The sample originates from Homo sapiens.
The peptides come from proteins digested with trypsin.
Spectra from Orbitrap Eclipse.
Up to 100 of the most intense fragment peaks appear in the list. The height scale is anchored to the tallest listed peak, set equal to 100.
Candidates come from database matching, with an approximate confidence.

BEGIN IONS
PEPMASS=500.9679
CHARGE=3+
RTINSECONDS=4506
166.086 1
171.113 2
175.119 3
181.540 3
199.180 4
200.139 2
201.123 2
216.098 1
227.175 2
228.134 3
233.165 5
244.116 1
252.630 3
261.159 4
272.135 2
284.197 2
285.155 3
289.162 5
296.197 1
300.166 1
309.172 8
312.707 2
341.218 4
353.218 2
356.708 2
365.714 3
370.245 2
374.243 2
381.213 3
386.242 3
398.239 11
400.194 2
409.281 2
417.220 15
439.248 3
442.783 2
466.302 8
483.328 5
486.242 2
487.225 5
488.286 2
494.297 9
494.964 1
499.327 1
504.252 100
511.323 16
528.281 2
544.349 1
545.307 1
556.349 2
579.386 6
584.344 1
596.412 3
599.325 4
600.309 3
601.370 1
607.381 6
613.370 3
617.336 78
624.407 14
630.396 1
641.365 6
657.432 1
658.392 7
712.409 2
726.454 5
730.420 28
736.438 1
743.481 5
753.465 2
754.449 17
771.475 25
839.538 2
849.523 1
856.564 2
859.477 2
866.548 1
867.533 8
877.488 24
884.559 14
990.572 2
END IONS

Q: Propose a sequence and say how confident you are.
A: LGLNLLFLLSQNR (confidence 0.99)

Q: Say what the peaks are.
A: y(1) (175.119) | y(2) (289.162) | y(3) (417.220) | y(4) (504.252) | y(4)^2+ (252.630) | y(5) (617.336) | y(5)^2+ (309.172) | y(6) (730.420) | y(6)^2+ (365.714) | y(7) (877.488) | y(7)^2+ (439.248) | y(8) (990.572) | b(2) (171.113) | b(3) (284.197) | b(4) (398.239) | b(5) (511.323) | b(6) (624.407) | b(7) (771.475) | b(8) (884.559) | y(2)-17 (272.135) | y(3)-17 (400.194) | y(4)-18 (486.242) | y(4)-17 (487.225) | y(4)-17^2+ (244.116) | y(5)-18 (599.325) | y(5)-17 (600.309) | y(5)-18^2+ (300.166) | y(6)-18 (712.409) | y(6)-18^2+ (356.708) | y(7)-18 (859.477) | b(4)-17 (381.213) | b(5)-17 (494.297) | b(6)-17 (607.381) | b(7)-18 (753.465) | b(7)-17 (754.449) | b(8)-18 (866.548) | b(8)-17 (867.533) | a(4) (370.245) | a(5) (483.328) | a(6) (596.412) | a(7) (743.481) | a(8) (856.564) | prec-18^3+ (494.964) | int. LL-28 (199.180) | int. LN-28 (200.139) | int. LS (201.123) | int. SQ (216.098) | int. LL (227.175) | int. LN (228.134) | int. LF-28 (233.165) | int. LF (261.159) | int. GLN (285.155) | int. LNL (341.218) | int. LLF (374.243) | int. NLLF (488.286)

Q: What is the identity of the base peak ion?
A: Ion: y(4). m/z: 504.252. Corresponds to the last 4 residues (SQNR), charge 1+.